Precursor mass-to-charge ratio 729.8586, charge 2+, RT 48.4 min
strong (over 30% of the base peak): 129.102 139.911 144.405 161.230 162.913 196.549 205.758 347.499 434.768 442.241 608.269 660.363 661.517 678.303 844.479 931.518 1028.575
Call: EGEDPSIAPSTISR
Confidence: 90%
Alternatives: nothing close
PTMs: none
Formula: C60H99N17O25
Backbone bonds with an ion: 4 of 13
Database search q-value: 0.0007
Protein: E3 ubiquitin-protein ligase pellino homolog 2-like (LOC115574323, A0A671YNX0)
Protein positions: 126-139
Organism: Sparus aurata
Neutral mass: 1457.703 Da
Interpreted peaks: y6 at 660.363; y8 at 844.479; y9 at 931.518; y10 at 1028.575

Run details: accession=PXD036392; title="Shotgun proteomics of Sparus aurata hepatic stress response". Biological source: Sparus aurata. Proteolysis was carried out with trypsin. Instrument for these spectra: Q Exactive.